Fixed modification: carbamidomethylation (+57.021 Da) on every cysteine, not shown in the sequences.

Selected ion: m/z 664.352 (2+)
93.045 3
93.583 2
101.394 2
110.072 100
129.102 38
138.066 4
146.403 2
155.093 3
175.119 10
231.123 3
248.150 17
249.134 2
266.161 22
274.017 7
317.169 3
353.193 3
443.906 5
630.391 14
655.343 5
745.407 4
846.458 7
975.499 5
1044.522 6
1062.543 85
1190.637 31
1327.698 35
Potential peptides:
1) HKSETDTQLIR, 0.99
Chemical formula: C55H94N18O20; Intensity explained: 79%; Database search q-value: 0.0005; Taxon: Mus musculus; Observed mass: 1326.689 Da
Fragment annotation: imm(H) at 110.072; y1 at 175.119; b2-H2O at 248.150; b2-NH3 at 249.134; b2 at 266.161; b3 at 353.193; y5 at 630.391; precursor-H2O²⁺ at 655.343; y9-H2O at 1044.522; y9 at 1062.543; y10 at 1190.637; precursor at 1327.698

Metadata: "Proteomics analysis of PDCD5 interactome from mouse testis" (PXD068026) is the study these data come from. The sample is from Mus musculus. Recorded for this sample: material: testis; genotype: wild type; extract: PDCD5 immunoprecipitate. Enzyme used for proteolysis: trypsin. Instrument used: Q Exactive Plus. Fragment m/z values are singly charged equivalents where a charge could be assigned, and as recorded otherwise.